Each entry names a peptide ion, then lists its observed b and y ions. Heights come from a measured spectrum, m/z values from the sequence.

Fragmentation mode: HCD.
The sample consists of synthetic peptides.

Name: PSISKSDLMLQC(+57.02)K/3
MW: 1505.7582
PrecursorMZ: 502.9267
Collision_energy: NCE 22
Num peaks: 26
147.113 92 y1
185.092 167 b2
274.647 40 y4 2+
298.176 27 b3
300.671 23 b6 2+
307.143 75 y2
340.167 51 y5 2+
358.185 183 b7 2+
385.208 25 b4
414.727 155 b8 2+
435.202 102 y3
480.247 166 b9 2+
513.303 35 b5
536.789 80 b10 2+
548.286 306 y4
561.786 76 y9 2+
605.302 217 y10 2+
661.844 573 y11 2+
679.327 246 y5
680.834 41 b12 2+
705.360 999 y12 2+
715.362 33 b7
792.411 108 y6
828.446 38 b8
907.438 33 y7
994.470 39 y8

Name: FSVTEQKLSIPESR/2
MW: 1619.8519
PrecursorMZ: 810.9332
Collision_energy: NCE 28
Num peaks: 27
175.119 63 y1
235.108 73 b2
262.151 311 y2
334.176 20 b3
391.194 22 y3
435.224 78 b4
488.246 999 y4
564.266 56 b5
593.825 41 y10 2+
601.330 157 y5
644.349 297 y11 2+
688.362 556 y6
692.325 80 b6
693.883 185 y12 2+
737.399 95 y13 2+
801.446 641 y7
820.420 75 b7
929.541 347 y8
933.504 230 b8
1020.536 118 b9
1057.600 280 y9
1133.620 198 b10
1186.643 160 y10
1287.690 145 y11
1359.715 91 b12
1386.759 19 y12
1473.791 18 y13

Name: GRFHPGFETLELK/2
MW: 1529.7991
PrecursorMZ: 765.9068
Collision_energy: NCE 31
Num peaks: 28
147.113 210 y1
214.130 36 b2
260.197 379 y2
326.669 14 b6 2+
361.198 41 b3
389.239 88 y3
400.204 21 b7 2+
464.725 118 b8 2+
498.257 443 b4
502.324 39 y4
515.249 253 b9 2+
571.791 145 b10 2+
585.811 16 y10 2+
595.310 26 b5
603.371 75 y5
636.312 999 b11 2+
652.331 21 b6
692.854 269 b12 2+
799.400 44 b7
928.442 119 b8
936.504 19 y8
1029.490 47 b9
1033.556 201 y9
1142.574 120 b10
1170.615 15 y10
1271.617 430 b11
1317.684 26 y11
1384.701 97 b12

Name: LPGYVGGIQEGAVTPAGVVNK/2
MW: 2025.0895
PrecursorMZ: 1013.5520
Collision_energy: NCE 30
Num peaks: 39
147.113 75 y1
211.144 92 b2
261.156 385 y2
268.166 87 b3
360.224 350 y3
431.229 238 b4
459.293 63 y4
516.314 196 y5
530.297 286 b5
587.319 80 b6
635.344 13 y13 2+
644.340 236 b7
684.404 999 y7
757.424 211 b8
785.452 479 y8
798.441 26 y17 2+
884.520 150 y9
885.483 125 b9
908.484 21 y19 2+
955.557 59 y10
957.010 421 y20 2+
1012.579 331 y11
1014.525 210 b10
1071.547 50 b11
1141.621 181 y12
1142.584 159 b12
1241.652 180 b13
1269.680 240 y13
1342.700 185 b14
1382.764 68 y14
1439.753 113 b15
1439.785 113 y15
1496.807 460 y16
1510.790 22 b16
1567.812 21 b17
1595.875 155 y17
1666.880 29 b18
1765.948 16 b19
1815.960 48 y19

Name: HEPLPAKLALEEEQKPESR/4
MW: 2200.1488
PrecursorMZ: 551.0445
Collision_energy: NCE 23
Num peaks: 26
175.119 56 y1
262.151 269 y2
267.109 475 b2
372.704 103 y6 2+
437.225 70 y7 2+
443.761 176 b8 2+
476.916 165 y12 3+
477.246 255 b4
479.279 98 b9 2+
488.246 338 y4
501.746 98 y8 2+
519.614 77 y13 3+
529.279 101 b14 3+
566.267 123 y9 2+
575.644 180 y15 3+
600.343 65 b11 2+
622.810 317 y10 2+
645.336 338 b6
645.690 999 y17 3+
647.342 334 b17 3+
658.328 772 y11 2+
664.864 98 b12 2+
688.704 102 y18 3+
714.870 463 y12 2+
729.385 115 b13 2+
773.430 88 b7

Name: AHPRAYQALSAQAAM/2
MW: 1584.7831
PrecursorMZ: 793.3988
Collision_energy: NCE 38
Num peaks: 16
150.058 234 y1
209.103 999 b2
221.095 102 y2
412.712 247 b7 2+
448.230 686 b8 2+
504.772 240 b9 2+
548.288 382 b10 2+
647.836 82 b12 2+
696.358 72 b6
824.416 179 b7
895.453 345 b8
1008.537 300 b9
1095.569 107 b10
1166.607 201 b11
1294.665 72 b12
1377.694 128 y13

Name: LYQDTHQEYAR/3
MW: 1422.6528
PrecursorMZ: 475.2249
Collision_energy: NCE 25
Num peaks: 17
175.119 45 y1
246.156 22 y2
277.155 162 b2
402.193 86 y6 2+
405.213 20 b3
409.219 54 y3
443.706 9 b7 2+
452.717 211 y7 2+
510.231 277 y8 2+
520.240 13 b4
538.262 83 y4
574.260 859 y9 2+
655.792 999 y10 2+
666.321 168 y5
803.379 50 y6
904.427 55 y7
1019.454 81 y8